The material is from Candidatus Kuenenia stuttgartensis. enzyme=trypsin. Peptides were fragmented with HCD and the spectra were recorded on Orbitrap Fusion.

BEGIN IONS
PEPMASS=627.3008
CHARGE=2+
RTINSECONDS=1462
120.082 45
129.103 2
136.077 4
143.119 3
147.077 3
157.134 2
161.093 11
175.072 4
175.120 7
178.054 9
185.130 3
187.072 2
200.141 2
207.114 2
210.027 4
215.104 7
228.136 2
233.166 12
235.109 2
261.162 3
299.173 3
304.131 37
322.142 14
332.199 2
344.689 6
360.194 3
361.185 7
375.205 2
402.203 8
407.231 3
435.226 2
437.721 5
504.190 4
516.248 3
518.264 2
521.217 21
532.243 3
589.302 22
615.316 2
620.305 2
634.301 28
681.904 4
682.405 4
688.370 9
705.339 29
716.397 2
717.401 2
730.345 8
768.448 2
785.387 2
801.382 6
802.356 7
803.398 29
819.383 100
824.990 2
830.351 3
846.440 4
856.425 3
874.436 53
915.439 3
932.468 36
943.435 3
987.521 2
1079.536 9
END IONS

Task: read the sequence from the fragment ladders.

A precursor at m/z 627.3008 with charge 2+ means a neutral mass of 1252.587 Da.

Reading from the C-terminal end, the y series starts at water plus a proton (19.018):
y1 175.120: +156.102 = R
y ion 361.185: +186.065 = a gap (could be W, or A + D, or E + G, in either order)
y ion 521.217: +160.032 = C(+57.02)
y ion 634.301: +113.084 = L/I
y ion 705.339: +71.038 = A
y ion 819.383: +114.044 = N
y ion 932.468: +113.085 = L/I
y ion 1079.536: +147.068 = F
Step from the last y ion to MH+: 174.06 = possibly S + S

b series read N-terminus first; origin at a proton (1.007):
b2 175.072: +174.065 = possibly S + S
b3 322.142: +147.070 = F
b4 435.226: +113.084 = L/I
b6 620.305: +185.079 = a gap (could be A + N, or G + Q, in either order)

The steps fix [gap 174.065]FLNALC(cam)[gap 186.065]R, where a mass stands for residues that they leave open. Read L as L or I.

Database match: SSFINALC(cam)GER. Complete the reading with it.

SS weighs 174.064, for the gap of 174.065.
GE weighs 186.064, for the gap of 186.065.
Peptide mass: 1252.587 Da (calculated).

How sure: high, 99%
What each peak is:
175.120,y1 +R
361.185,y3 +GE
521.217,y4 +C(cam)
634.301,y5 +L
705.339,y6 +A
819.383,y7 +N
932.468,y8 +I
1079.536,y9 +F
175.072,b2 +SS
322.142,b3 +F
435.226,b4 +I
620.305,b6 +NA
504.190,y4-17
802.356,y7-17
915.439,y8-17
304.131,b3-18
532.243,b5-17
147.077,a2
407.231,a4
157.134,AL-28 internal
185.130,AL internal
187.072,GE internal
200.141,IN-28 internal
207.114,SF-28 internal
228.136,IN internal
233.166,FI-28 internal
235.109,SF internal
261.162,FI internal
299.173,INA internal
375.205,FIN internal
120.082,imm(F)